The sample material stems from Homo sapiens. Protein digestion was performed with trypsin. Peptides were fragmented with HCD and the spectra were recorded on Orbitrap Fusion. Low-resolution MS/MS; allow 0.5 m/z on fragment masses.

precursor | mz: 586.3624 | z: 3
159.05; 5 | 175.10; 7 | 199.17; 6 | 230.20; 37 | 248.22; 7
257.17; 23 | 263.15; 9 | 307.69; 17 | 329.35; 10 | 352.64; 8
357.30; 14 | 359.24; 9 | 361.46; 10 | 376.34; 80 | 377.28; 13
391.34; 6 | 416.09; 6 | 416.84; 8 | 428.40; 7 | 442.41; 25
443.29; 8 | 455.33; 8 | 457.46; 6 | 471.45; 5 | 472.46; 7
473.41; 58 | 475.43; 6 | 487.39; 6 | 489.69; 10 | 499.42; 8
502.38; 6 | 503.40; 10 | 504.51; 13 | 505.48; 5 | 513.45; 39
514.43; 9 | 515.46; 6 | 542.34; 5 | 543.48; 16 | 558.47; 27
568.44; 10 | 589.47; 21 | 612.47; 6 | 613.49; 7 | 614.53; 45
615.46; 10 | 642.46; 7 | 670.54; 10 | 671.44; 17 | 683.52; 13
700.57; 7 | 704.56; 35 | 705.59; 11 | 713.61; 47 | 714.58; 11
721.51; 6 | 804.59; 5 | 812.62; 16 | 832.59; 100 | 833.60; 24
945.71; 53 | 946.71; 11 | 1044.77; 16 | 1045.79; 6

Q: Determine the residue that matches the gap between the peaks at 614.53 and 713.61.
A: It works out to 99.08, which fits valine (V) (residue mass 99.07).

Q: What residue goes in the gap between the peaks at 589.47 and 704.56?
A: The peaks are 115.09 apart, matching aspartate (D) with residue mass 115.03.

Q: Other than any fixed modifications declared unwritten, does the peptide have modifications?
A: Yes. To report: a TMT 6/10/11-plex tag on the N-terminus and a TMT 6/10/11-plex tag on K11.

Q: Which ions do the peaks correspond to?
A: 329.35 -> b1 | 357.30 -> y4++ | 376.34 -> y1 | 377.28 -> y1 isotope | 416.84 -> b5++ | 442.41 -> b2 | 443.29 -> b2 isotope | 473.41 -> b6++ | 513.45 -> y2 | 514.43 -> y2 isotope | 589.47 -> b3 | 614.53 -> y3 | 615.46 -> y3 isotope | 704.56 -> b4 | 705.59 -> b4 isotope | 713.61 -> y4 | 714.58 -> y4 isotope | 812.62 -> y5 | 832.59 -> b5 | 833.60 -> b5 isotope | 945.71 -> b6 | 946.71 -> b6 isotope | 1044.77 -> b7 | 1045.79 -> b7 isotope

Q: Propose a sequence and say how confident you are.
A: (tmt)-VIFDQLVVTHK(tmt)
Estimated probability: 0.99

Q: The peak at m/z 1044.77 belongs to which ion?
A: Peak at m/z 1044.77, assigned b7: the first 7 residues (VIFDQLV), charge 1+.

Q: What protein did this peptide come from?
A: CDK5 regulatory subunit-associated protein 2 (CDK5RAP2, Q96SN8), residues 1855 to 1865.

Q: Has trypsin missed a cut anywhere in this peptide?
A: Zero.

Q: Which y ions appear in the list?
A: y1, y2, y3, y4 and y5.